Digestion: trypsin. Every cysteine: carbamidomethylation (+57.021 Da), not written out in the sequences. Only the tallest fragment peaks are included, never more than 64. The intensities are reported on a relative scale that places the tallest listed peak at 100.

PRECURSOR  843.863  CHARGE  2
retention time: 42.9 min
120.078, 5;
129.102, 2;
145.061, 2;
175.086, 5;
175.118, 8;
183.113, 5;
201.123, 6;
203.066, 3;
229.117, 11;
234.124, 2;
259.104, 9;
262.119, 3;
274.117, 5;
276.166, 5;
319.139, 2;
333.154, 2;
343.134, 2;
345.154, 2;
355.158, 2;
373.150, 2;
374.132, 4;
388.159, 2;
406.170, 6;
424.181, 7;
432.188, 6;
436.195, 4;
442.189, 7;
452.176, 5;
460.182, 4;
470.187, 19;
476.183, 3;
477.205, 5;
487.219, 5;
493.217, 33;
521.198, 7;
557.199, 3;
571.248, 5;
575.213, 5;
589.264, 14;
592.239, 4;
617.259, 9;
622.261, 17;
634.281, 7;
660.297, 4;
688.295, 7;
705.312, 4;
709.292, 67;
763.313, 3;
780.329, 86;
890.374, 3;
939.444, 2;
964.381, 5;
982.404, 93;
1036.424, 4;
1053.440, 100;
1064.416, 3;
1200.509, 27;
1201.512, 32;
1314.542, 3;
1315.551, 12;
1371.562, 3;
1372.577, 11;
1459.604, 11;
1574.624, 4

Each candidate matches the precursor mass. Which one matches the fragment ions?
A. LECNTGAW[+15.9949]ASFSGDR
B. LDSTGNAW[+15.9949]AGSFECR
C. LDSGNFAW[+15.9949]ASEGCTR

Choose C, LDSGNFAW[+15.9949]ASEGCTR. Series b and y, matched ions: 1 for A, 3 for B and 15 for C.

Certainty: 90%
Ions assigned: 145.061 is int SG | 175.118 is y(1)+ | 201.123 is a(2)+ | 203.066 is int DS | 229.117 is b(2)+ | 234.124 is int NF-CO | 259.104 is int SGN | 262.119 is int NF | 274.117 is int AW[+15.9949] | 276.166 is y(2)+ | 319.139 is int GNF | 333.154 is int NFA | 345.154 is int AW[+15.9949]A | 355.158 is b(4)-H2O+ | 374.132 is int DSGN | 406.170 is int SGNF | 432.188 is int AW[+15.9949]AS | 436.195 is y(3)+ | 470.187 is b(5)-NH3+ | 493.217 is y(4)+ | 592.239 is y(10)-NH3++ | 617.259 is b(6)-NH3+ | 622.261 is y(5)+ | 634.281 is b(6)+ | 688.295 is b(7)-NH3+ | 705.312 is b(7)+ | 709.292 is y(6)+ | 780.329 is y(7)+ | 890.374 is b(8)-NH3+ | 982.404 is y(8)+ | 1053.440 is y(9)+ | 1200.509 is y(10)+ | 1201.512 is y(10)+ M+1 | 1314.542 is y(11)+ | 1371.562 is y(12)+